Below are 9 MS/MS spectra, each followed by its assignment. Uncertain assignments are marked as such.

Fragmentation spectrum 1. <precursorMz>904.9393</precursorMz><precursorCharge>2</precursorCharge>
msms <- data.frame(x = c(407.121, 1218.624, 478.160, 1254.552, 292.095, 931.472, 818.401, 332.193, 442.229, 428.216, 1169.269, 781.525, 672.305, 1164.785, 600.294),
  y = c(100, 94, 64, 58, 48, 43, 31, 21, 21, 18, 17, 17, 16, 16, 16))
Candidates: {"M[Dioxidation]QDAITSVINSADVQGK": "low"}
Fragment matches: 292.095: b2 | 332.193: y3 | 407.121: b3 | 428.216: QDAI internal | 478.160: b4 | 600.294: y6-NH3 | 818.401: y8 | 931.472: y9 | 1218.624: y12

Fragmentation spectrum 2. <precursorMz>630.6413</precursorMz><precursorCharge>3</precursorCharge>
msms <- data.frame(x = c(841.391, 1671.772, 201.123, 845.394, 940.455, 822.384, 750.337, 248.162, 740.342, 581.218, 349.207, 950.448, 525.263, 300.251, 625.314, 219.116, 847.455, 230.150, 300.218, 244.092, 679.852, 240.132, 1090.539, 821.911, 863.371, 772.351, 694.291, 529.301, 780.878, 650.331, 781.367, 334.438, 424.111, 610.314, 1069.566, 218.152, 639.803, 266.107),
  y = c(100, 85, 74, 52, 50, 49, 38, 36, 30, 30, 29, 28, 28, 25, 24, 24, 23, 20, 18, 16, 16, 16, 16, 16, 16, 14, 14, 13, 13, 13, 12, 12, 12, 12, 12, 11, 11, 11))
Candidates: {"SLQDDIQKVTDEFTTK plus a sodium ion in place of a proton (+21.982 Da), site not determined": "fairly high"}
Fragment matches: 201.123: b2 | 230.150: y2-H2O | 240.132: y4-NH3²⁺ | 248.162: y2 | 349.207: y3 | 525.263: b9²⁺ | 581.218: b5 | 625.314: y5 | 694.291: b6 | 740.342: y6 | 772.351: y13-H2O²⁺ | 781.367: y13²⁺ | 841.391: y7 | 845.394: y14²⁺ | 940.455: y8 | 950.448: b8 | 1671.772: y14-H2O

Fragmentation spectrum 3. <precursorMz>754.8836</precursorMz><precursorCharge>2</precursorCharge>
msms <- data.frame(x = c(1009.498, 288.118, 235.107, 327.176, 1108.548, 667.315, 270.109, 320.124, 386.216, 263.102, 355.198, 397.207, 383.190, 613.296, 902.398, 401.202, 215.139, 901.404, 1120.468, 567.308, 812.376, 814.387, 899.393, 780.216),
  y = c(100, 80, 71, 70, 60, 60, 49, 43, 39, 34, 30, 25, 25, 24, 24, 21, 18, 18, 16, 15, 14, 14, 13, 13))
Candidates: {"ADTLVN[Deamidated]GAAQAVYSK": "fairly high"}
Modified residues: deamidation on N6; Intensity explained: 47%; Cleavages seen: 6 of 14
Fragment matches: 215.139: TL internal | 270.109: b3-H2O | 288.118: b3 | 383.190: b4-H2O | 397.207: y3 | 401.202: b4 | 567.308: y5 | 814.387: b9 | 1009.498: y10 | 1108.548: y11

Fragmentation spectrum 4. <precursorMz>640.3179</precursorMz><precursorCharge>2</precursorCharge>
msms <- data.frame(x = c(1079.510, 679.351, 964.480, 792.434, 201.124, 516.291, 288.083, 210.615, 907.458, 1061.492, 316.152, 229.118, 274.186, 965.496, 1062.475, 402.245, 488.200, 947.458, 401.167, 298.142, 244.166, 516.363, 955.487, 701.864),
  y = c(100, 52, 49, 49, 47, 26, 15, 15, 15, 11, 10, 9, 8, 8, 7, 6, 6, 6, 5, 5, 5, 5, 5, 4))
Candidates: {"SLN[Deamidated]GDLYNQVR": "high"}
Modified residues: deamidation on N3; Intensity explained: 91%; Cleavages seen: 8 of 10
Fragment matches: 201.124: b2 | 229.118: LN[Deamidated] internal | 274.186: y2 | 288.083: N[Deamidated]GD internal | 298.142: b3-H2O | 316.152: b3 | 401.167: LN[Deamidated]GD internal | 402.245: y3 | 488.200: b5 | 516.291: y4 | 679.351: y5 | 792.434: y6 | 907.458: y7 | 947.458: y8-NH3 | 964.480: y8 | 1061.492: y9-H2O | 1062.475: y9-NH3 | 1079.510: y9

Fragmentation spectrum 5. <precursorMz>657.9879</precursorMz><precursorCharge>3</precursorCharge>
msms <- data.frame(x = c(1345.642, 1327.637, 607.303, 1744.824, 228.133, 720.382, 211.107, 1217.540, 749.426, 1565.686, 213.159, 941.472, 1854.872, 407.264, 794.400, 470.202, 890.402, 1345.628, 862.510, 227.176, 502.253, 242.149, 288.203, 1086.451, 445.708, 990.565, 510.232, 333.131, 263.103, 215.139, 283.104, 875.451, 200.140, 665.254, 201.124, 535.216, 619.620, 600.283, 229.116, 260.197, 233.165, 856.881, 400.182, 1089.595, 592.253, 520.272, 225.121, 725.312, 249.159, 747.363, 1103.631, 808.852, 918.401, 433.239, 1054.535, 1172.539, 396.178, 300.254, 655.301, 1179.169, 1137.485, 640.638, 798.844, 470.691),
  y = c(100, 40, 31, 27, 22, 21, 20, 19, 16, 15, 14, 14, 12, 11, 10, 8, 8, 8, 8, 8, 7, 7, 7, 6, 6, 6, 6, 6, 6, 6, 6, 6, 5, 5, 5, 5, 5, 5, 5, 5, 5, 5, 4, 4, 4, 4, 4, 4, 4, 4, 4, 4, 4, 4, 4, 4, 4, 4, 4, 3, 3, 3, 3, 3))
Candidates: {"VQGNIDPGVLFGSQDFIK, carrying a calcium ion in place of two protons (+37.947 Da) at an undetermined site": "low"}
Fragment matches: 200.140: a2 | 211.107: b2-NH3 | 228.133: b2 | 260.197: y2 | 407.264: y3 | 665.254: b6 | 794.400: y7 | 890.402: a9 | 918.401: b9 | 941.472: y8 | 1565.686: b15 | 1744.824: y16 | 1854.872: y17-H2O

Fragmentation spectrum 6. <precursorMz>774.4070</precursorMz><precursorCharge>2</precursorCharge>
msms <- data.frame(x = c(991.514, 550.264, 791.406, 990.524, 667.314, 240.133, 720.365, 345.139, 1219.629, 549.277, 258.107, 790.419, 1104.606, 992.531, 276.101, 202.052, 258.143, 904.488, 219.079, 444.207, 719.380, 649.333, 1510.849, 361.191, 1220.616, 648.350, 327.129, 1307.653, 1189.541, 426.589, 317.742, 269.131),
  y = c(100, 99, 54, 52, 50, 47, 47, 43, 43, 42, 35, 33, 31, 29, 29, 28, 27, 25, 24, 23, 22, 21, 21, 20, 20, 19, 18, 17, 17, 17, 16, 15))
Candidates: {"VSAADISLAAVPYRN[Deamidated]": "fairly high"}
Modified residues: deamidation on N15; Intensity explained: 55%; Cleavages seen: 9 of 14
Fragment matches: 240.133: b3-H2O | 258.107: AAD internal | 258.143: b3 | 345.139: SAAD internal | 444.207: b5 | 550.264: y4 | 649.333: y5 | 720.365: y6 | 791.406: y7 | 904.488: y8 | 991.514: y9 | 1104.606: y10 | 1219.629: y11

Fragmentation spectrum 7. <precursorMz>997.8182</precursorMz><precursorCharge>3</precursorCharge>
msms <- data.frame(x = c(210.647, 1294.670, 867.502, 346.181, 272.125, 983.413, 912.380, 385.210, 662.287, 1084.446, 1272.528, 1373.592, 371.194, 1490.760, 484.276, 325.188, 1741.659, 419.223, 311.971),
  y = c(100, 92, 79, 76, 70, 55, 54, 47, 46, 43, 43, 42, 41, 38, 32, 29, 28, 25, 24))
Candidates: {"AAEIVVQRPGDSAPVQTSTTASYSNN[Deamidated]GNR": "fairly high"}
Modified residues: deamidation on N26; Intensity explained: 73%; Cleavages seen: 12 of 28
Fragment matches: 272.125: b3 | 325.188: PVQ internal | 346.181: y3 | 385.210: b4 | 484.276: b5 | 662.287: y6 | 867.502: b8 | 912.380: y8 | 983.413: y9 | 1084.446: y10 | 1272.528: y12 | 1294.670: b13 | 1373.592: y13

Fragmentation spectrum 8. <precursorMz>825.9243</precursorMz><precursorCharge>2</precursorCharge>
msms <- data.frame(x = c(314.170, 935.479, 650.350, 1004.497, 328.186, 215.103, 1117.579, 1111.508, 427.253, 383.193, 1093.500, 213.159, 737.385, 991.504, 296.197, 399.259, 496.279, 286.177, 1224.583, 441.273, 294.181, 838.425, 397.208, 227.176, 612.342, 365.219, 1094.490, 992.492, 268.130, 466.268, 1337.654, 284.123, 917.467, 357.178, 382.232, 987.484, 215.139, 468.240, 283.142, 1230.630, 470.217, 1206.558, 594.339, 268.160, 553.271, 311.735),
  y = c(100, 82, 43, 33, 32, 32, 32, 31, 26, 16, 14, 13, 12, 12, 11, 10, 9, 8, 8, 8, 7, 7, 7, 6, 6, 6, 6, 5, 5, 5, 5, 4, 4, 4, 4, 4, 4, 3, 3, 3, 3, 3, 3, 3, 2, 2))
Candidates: {"VDVLIC[Carbamidomethyl]P[Oxidation]TSPSTAFK": "medium"}
Fragment matches: 213.159: VL internal | 215.103: b2 | 227.176: LI internal | 286.177: a3 | 294.181: y2 | 314.170: b3 | 328.186: DVL internal | 357.178: PSTA internal | 365.219: y3 | 399.259: a4 | 427.253: b4 | 441.273: DVLI internal | 466.268: y4 | 650.350: y6 | 737.385: y7 | 838.425: y8 | 1093.500: y10-H2O | 1094.490: y10-NH3 | 1111.508: y10 | 1224.583: y11 | 1337.654: y12

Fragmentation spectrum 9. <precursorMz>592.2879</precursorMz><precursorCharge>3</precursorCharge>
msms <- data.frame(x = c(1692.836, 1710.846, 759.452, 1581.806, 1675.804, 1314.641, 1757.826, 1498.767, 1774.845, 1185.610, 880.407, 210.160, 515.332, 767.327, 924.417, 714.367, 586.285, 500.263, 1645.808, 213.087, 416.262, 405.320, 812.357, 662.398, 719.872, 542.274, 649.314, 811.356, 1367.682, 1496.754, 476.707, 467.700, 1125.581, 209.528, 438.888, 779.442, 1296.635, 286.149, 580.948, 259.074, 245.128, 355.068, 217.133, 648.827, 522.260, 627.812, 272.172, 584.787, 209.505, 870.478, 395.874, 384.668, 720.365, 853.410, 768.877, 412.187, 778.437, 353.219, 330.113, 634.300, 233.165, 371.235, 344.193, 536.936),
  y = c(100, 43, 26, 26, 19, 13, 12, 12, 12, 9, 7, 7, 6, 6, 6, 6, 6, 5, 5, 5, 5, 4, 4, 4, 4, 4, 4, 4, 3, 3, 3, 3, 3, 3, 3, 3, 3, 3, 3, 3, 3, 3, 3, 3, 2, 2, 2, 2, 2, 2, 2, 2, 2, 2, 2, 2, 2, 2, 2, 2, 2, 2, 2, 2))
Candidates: {"EM[Oxidation]AIELFQPFVIQR with a calcium ion in place of two protons (+37.947 Da) (unlocalised)": "fairly high"}
Fragment matches: 213.087: b2-CH4SO | 259.074: b2-H2O | 286.149: y2-NH3 | 330.113: b3-H2O | 416.262: y3 | 500.263: y12³⁺ | 515.332: y4 | 586.285: p-H2O³⁺ | 648.827: y10-H2O²⁺ | 649.314: y10-NH3²⁺ | 662.398: y5 | 714.367: y11²⁺ | 759.452: y6 | 870.478: y7-NH3 | 1296.635: y10-H2O | 1314.641: y10 | 1498.767: y12 | 1581.806: y13-CH4SO | 1645.808: y13 | 1774.845: p

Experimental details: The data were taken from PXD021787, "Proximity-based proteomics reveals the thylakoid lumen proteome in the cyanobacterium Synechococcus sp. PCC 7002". Organisms in this study: Synechococcus sp. and Picosynechococcus sp. PCC 7002. Proteins were cut into peptides with trypsin. MS instrument: Q Exactive HF-X. Fragment peaks have been charge-reduced to 1+ wherever their charge could be determined.